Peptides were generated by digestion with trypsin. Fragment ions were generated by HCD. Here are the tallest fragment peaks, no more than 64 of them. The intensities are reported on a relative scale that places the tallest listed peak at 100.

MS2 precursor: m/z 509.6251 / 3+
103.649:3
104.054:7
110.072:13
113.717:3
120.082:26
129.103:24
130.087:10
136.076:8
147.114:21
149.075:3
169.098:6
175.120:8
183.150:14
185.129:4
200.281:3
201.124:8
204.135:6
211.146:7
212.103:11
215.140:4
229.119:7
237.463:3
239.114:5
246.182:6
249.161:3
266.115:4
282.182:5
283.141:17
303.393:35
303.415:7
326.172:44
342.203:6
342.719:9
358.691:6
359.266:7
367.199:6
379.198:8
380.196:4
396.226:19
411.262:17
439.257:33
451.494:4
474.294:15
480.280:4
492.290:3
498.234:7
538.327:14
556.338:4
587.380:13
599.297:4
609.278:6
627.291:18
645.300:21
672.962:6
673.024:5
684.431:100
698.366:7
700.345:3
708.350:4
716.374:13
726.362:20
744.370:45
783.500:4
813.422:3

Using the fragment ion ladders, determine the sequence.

The precursor, m/z 509.6251 with charge state 3+, has neutral mass 1525.853 Da.

y series, read from the C-terminus, starting from water plus a proton (19.018):
y1 147.114: +128.096 = K
y2 246.182: +99.068 = V
y3 359.266: +113.084 = L/I
y4 474.294: +115.028 = D
y5 587.380: +113.086 = L/I
y6 684.431: +97.051 = P
y7 783.500: +99.069 = V
Step from the final y ion to the whole peptide (MH+): 743.36 = a gap of unknown composition

b series, read from the N-terminus, beginning at a proton (1.007):
b 498.234: +497.227 = a gap of unknown composition
b 645.300: +147.066 = F
b 744.370: +99.070 = V

That gives [gap 497.227]FVVPLDLVK; these steps do not settle the rest. Mass does not tell L from I, so L stands for either.

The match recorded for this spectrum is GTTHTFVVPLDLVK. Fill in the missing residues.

497.227: GTTHT, 497.223 by calculation
Its calculated mass is 1525.850 Da, and the precursor gives 1525.853.

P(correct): 99%
Annotated peaks: imm. H 110.072; imm. F 120.082; y1-H2O 129.103; y1-NH3 130.087; y1 147.114; internal-PL-CO 183.150; internal-LD-CO 201.124; internal-PL 211.146; internal-LD 229.119; internal-TH 239.114; y2 246.182; internal-PLD 326.172; internal-LDL 342.203; y6^2 342.719; y3 359.266; internal-PLDL 439.257; y4 474.294; b5 498.234; internal-PLDLV 538.327; y5 587.380; b6-H2O 627.291; b6 645.300; y6 684.431; a7 716.374; b7-H2O 726.362; b7 744.370; y7 783.500